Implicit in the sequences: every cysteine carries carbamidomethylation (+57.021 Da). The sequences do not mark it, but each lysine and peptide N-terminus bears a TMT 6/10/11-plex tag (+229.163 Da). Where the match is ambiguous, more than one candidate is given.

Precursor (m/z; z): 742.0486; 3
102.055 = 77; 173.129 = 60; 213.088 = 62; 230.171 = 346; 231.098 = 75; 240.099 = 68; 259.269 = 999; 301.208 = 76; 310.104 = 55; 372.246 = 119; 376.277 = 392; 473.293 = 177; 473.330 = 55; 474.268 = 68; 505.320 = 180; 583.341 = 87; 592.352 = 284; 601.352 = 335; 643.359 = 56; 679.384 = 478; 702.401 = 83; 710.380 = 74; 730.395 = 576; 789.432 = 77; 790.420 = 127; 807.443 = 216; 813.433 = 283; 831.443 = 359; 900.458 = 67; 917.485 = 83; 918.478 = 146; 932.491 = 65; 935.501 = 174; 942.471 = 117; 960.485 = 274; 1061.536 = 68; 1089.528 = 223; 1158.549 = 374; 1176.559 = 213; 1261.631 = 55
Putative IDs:
#1 AATQETEESIQQSSEK (near certain, 99%)
Molecular formula: C86[13C]8H156N22[15N]2O37; Matched intensity: 80%; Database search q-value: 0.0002
Labelled peaks:
ion	m/z
immonium E	102.06
int ET-H2O	213.09
tag ion	230.17
int ET	231.10
b1+	301.21
b2+	372.25
y1+	376.28
b3+	473.29
y2+	505.32
b4-H2O+	583.34
y3+	592.35
b4+	601.35
y4+	679.38
a5+	702.40
b5+	730.40
y5-H2O+	789.43
y5-NH3+	790.42
y5+	807.44
b6-H2O+	813.43
b6+	831.44
y6-H2O+	917.49
y6-NH3+	918.48
a7+	932.49
y6+	935.50
b7-H2O+	942.47
b7+	960.49
a8+	1061.54
b8+	1089.53
b9-H2O+	1158.55
b9+	1176.56

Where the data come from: Source organism: Bacillus subtilis PY79. Sample conditions: strain: PY79; material: mature spores; extract: high pH reversed-phase peptide fraction; fraction: 1. The protease used was trypsin. The mass spectrometer was Orbitrap Fusion.